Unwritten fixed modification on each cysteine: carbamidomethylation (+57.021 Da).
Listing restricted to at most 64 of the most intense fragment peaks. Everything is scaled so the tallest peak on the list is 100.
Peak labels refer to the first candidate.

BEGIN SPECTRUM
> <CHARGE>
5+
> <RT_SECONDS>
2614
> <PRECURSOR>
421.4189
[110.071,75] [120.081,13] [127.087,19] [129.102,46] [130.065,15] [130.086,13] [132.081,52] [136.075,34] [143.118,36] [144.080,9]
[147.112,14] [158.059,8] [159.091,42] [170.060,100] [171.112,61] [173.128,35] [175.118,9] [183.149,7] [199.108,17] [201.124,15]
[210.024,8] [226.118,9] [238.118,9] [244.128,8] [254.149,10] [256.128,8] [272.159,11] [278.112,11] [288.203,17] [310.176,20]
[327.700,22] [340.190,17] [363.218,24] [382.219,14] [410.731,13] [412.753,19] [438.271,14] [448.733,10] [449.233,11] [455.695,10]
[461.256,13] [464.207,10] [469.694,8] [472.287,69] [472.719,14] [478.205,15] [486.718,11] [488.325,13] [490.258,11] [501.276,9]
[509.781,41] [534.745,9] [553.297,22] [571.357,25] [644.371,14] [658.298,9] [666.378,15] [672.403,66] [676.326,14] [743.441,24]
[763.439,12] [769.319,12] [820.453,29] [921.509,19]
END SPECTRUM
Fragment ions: {"110.071": "immonium H", "129.102": "y1-H2O+", "159.091": "immonium W", "509.781": "y9++", "136.075": "immonium Y", "820.453": "y7+", "553.297": "y4+", "310.176": "y2+", "921.509": "y8+", "340.190": "y9+++", "666.378": "y5+", "478.205": "b7-NH3++", "147.112": "y1+", "382.219": "y6++", "438.271": "y3+", "130.086": "y1-NH3+", "461.256": "y8++", "410.731": "y7++", "763.439": "y6+", "486.718": "b7++", "534.745": "b8-NH3++", "238.118": "PTG-H2O internal", "256.128": "PTG internal"}
Possible identities: {"WQKDYNHLPTGPLDKYK": "99%"}
Chemical formula: C98H143N25O27
Theoretical neutral mass: 2102.0585 Da
Backbone bonds with an ion: 10 of 16
Protein's organism: Homo sapiens
Neutral mass: 2102.058 Da

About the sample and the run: The biological source of the sample is Homo sapiens. Sample conditions: material: ejaculated spermatozoa. Digestion of the proteins employed trypsin. The spectra were recorded with HCD fragmentation.